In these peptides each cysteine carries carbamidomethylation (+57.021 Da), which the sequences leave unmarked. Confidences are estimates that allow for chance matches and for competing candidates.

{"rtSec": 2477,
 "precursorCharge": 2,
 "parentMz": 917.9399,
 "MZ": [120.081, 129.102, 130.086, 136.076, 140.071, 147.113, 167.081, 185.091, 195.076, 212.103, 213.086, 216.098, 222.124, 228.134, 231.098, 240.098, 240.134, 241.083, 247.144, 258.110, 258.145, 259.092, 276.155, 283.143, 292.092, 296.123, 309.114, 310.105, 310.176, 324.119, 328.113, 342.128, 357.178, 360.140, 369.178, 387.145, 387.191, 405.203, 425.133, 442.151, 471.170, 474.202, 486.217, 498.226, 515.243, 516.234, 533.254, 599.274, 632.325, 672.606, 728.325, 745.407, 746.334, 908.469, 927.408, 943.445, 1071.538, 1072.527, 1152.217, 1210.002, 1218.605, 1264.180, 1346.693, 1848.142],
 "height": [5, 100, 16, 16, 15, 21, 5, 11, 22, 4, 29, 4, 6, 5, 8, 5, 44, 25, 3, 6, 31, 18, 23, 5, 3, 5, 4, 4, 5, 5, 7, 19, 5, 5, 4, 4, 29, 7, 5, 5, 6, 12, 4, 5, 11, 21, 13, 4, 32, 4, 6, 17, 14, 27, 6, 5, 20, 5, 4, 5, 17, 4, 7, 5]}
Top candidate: ETEEKFYYIVQEEK
Estimated confidence: near certain
Other possibilities: n/a
Mods: none
Precursor mass error: -1.1 ppm
Matched intensity: 73%
Bonds covered: 12 of 13
Organism: Homo sapiens
Precursor neutral mass: 1833.865 Da
Fragment annotation: 120.081 (Imm-F), 129.102 (y1-H2O), 130.086 (y1-NH3), 136.076 (Imm-Y), 147.113 (y1), 213.086 (b2-H2O), 228.134 (VQ internal), 231.098 (b2), 240.098 (QE-H2O internal), 241.083 (EE-H2O internal), 258.110 (QE internal), 258.145 (y2-H2O), 259.092 (EE internal), 276.155 (y2), 342.128 (b3-H2O), 357.178 (VQE internal), 360.140 (b3), 387.191 (y3-H2O), 405.203 (y3), 471.170 (b4-H2O), 474.202 (FYY internal), 486.217 (VQEE internal), 515.243 (y4-H2O), 516.234 (y4-NH3), 533.254 (y4), 599.274 (b5-H2O), 632.325 (y5), 745.407 (y6), 746.334 (b6-H2O), 908.469 (y7), 927.408 (b7), 1071.538 (y8), 1218.605 (y9), 1346.693 (y10)

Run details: Source species: Homo sapiens. The digest was prepared with trypsin. Peptide fragmentation: HCD.